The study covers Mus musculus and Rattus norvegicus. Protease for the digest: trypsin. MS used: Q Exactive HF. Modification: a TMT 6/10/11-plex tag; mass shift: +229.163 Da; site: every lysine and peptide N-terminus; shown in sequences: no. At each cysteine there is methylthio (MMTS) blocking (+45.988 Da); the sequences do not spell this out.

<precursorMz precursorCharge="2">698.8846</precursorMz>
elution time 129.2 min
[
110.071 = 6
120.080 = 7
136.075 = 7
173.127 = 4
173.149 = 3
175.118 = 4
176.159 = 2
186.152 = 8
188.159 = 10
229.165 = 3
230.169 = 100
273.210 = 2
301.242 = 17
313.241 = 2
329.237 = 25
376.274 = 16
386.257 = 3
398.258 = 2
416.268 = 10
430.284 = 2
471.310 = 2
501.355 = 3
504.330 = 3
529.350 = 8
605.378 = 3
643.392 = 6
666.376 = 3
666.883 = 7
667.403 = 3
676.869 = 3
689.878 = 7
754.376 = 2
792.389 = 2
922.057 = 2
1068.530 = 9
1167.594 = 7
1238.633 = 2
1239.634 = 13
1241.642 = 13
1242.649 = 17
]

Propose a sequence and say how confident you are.
VSLNCTQK, probability 0.99

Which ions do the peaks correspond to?
376.274 is y1 | 504.330 is y2 | 605.378 is y3 | 754.376 is y4 | 1068.530 is y7 | 329.237 is b1 | 416.268 is b2 | 529.350 is b3 | 643.392 is b4 | 792.389 is b5 | 398.258 is b2-H2O | 301.242 is a1 | 501.355 is a3 | 689.878 is prec-H2O 2+ | 230.169 is whole tag